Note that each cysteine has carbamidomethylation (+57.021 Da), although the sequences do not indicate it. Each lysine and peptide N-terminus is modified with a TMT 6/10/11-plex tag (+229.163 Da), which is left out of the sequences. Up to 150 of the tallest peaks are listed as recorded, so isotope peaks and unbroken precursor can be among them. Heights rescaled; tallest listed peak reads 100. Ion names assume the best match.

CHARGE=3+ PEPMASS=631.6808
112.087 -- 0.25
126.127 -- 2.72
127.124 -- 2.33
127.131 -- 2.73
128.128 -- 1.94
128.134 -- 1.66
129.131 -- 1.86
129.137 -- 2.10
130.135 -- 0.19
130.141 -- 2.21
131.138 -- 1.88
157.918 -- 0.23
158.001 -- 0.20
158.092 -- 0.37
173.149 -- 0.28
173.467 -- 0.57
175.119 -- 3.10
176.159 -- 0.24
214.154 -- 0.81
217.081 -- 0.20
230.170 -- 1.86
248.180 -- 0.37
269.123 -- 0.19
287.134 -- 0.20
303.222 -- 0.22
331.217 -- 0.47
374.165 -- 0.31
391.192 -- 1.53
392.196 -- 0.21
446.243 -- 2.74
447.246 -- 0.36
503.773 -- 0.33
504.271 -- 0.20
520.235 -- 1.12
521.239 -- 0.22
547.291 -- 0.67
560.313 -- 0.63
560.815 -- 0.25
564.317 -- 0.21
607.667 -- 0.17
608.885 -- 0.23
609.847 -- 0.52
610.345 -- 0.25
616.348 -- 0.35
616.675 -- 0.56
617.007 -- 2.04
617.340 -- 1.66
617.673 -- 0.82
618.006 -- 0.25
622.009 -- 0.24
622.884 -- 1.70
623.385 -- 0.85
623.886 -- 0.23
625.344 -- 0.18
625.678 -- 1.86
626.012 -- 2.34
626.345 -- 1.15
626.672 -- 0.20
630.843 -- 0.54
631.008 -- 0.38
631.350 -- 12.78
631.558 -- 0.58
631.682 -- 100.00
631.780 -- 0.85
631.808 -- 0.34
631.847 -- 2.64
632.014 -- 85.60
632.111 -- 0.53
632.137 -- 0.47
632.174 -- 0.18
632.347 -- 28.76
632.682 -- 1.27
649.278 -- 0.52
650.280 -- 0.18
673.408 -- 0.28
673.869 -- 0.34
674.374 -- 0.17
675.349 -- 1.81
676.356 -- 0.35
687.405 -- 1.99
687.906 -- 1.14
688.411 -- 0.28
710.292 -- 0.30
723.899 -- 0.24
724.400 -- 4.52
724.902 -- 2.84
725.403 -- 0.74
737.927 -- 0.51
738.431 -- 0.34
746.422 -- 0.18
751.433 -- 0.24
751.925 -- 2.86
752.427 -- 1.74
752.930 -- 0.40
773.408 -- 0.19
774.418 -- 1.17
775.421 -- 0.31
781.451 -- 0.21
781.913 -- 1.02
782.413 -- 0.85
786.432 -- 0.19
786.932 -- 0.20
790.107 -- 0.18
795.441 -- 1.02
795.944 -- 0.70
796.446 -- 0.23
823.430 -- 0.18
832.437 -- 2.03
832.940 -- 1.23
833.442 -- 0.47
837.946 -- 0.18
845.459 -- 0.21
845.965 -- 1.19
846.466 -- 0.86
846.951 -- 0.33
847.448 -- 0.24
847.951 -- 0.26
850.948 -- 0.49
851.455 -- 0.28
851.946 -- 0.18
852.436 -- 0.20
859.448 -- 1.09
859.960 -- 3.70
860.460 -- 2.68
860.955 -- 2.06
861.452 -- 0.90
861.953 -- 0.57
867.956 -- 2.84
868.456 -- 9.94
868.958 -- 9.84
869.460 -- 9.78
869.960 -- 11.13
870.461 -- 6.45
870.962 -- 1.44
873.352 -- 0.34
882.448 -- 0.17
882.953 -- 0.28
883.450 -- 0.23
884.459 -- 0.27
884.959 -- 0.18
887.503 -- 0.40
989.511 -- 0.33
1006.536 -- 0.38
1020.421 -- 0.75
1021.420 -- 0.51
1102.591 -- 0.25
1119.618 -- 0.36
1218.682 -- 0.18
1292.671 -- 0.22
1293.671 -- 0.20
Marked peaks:
  175.119 y1
  391.192 y3
  520.235 y4
  649.278 y5
  1006.536 y6
  503.773 y6++
  1119.618 y7
  560.313 y7++
  1218.682 y8
  609.847 y8++
  673.869 y9++
  724.400 y10++
  781.913 y11++
  331.217 b1
  446.243 b2
  547.291 b3
  675.349 b4
  774.418 b5
  887.503 b6
  622.884 b7++
  687.405 b8++
  751.925 b9++
  795.441 b10++
  859.960 b11++
  158.092 y1-NH3
  287.134 y2-NH3
  374.165 y3-NH3
  989.511 y6-NH3
  1102.591 y7-NH3
  786.432 b10-H2O++
  303.222 a1
  746.422 a5
  625.678 precursor-H2O+++
  631.682 precursor+++
  217.081 internal-DT
  616.348 internal-KEE
  112.087 R-NH3 immonium
  230.170 whole tag
  126.127 reporter ion
  127.124 reporter ion
  127.131 reporter ion
  128.128 reporter ion
  128.134 reporter ion
  129.131 reporter ion
  129.137 reporter ion
  130.135 reporter ion
  130.141 reporter ion
  131.138 reporter ion
  392.196 y3 13C
  447.246 b2 13C
  504.271 y6++ 13C
  521.239 y4 13C
  560.815 y7++ 13C
  610.345 y8++ 13C
  623.385 b7++ 13C
  623.886 b7++ 13C2
  626.012 precursor-H2O+++ 13C
  626.345 precursor-H2O+++ 13C2
  650.280 y5 13C
  674.374 y9++ 13C
  676.356 b4 13C
  687.906 b8++ 13C
  688.411 b8++ 13C2
  724.902 y10++ 13C
  725.403 y10++ 13C2
  752.427 b9++ 13C
  752.930 b9++ 13C2
  775.421 b5 13C
  782.413 y11++ 13C
  786.932 b10-H2O++ 13C
  795.944 b10++ 13C
  796.446 b10++ 13C2
  860.460 b11++ 13C
  860.955 b11++ 13C2
  861.452 b11++ 13C3
Top candidate: TDTQVLKEESER
Reliability: 0.99
Mods: only the fixed ones
Theoretical neutral mass: 1892.0257 Da
Intensity explained: 46%
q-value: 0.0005
Order taken from the database: none

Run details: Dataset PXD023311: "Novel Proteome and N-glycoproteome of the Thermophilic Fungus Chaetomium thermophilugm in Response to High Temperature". organism=Thermochaetoides thermophila. Sample details: strain: CGMCC 3.17990; material: mycelium; medium: CCM medium; time: 3 days growth; temperature: 30, 50 and 55 °C mixed in one TMT set; fraction: 5. Peptides were generated by digestion with trypsin. Instrument: Q Exactive Plus (fragmentation by HCD).